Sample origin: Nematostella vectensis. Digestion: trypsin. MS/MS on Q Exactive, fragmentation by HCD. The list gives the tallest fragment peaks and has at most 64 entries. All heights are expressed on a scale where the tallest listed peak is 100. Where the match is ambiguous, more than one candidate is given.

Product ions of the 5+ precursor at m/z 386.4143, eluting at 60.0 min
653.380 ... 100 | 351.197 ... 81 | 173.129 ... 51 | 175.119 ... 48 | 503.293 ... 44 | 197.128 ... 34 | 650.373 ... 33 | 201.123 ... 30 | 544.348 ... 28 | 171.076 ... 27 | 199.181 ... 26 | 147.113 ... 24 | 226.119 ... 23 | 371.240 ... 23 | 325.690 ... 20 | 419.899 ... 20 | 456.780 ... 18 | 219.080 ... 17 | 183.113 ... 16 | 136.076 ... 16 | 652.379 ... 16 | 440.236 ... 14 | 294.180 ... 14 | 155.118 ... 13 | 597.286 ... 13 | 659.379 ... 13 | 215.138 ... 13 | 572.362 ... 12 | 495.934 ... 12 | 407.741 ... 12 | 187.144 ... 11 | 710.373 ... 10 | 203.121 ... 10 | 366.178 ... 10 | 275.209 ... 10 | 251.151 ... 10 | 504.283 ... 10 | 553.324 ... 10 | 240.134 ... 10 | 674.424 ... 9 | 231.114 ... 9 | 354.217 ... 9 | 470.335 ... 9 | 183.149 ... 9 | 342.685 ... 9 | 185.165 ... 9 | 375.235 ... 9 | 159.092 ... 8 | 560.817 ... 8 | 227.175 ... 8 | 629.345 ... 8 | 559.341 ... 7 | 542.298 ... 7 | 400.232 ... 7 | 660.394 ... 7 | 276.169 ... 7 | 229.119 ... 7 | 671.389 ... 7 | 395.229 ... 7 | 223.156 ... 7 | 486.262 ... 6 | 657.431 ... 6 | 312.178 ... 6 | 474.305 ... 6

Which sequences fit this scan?
TVELDIHLNDKPIQHR, probability 0.99

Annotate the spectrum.
a2: 173.129
y1: 175.119
y5: 650.373
b2: 201.123
y5^2+: 325.690
y10^3+: 419.899
b2-H2O: 183.113
y3: 440.236
y12^3+: 495.934
internal-DIH: 366.178
y4: 553.324
y9^2+: 560.817
y10^2+: 629.345
y2: 312.178

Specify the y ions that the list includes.
y1, y2, y3, y4, y5, y9, y10 and y12.

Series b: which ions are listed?
b2.

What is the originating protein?
Gelsolin-like domain-containing protein (NEMVEDRAFT_v1g158484, A7RGV0), residues 113 to 128.

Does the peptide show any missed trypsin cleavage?
No missed sites.